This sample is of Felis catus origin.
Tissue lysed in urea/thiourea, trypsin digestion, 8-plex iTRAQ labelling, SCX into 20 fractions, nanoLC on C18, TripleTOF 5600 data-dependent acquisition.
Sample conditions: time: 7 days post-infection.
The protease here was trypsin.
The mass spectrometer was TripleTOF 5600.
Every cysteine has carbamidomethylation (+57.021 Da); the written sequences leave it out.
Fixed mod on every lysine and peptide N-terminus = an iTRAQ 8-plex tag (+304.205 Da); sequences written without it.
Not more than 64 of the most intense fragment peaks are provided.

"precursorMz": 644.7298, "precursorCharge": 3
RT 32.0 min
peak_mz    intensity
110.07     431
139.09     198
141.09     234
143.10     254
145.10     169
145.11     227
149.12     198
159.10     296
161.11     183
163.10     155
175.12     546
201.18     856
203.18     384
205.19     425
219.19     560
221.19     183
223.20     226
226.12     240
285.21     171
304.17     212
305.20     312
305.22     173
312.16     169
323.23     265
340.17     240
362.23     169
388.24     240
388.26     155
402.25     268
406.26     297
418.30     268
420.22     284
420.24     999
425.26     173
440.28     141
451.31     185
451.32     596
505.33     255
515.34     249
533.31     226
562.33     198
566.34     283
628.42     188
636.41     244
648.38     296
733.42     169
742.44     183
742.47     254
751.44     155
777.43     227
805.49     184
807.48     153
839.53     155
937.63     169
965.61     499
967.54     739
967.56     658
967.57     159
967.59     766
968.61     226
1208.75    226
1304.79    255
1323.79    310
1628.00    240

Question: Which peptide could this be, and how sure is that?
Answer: DLKPQNLLINR - very high, 99%

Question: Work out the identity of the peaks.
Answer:
mz,ion
175.12,y1
402.25,y3
420.24,b1
505.33,a2
515.34,y4
628.42,y5
937.63,a3
965.61,b3
967.57,y8
1304.79,b6

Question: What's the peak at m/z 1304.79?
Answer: m/z 1304.79 is assigned as b6, that is, the first 6 residues (DLKPQN), charge 1+.

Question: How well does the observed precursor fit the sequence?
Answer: m/z calculated: 644.7332. Resulting error: -5.3 ppm.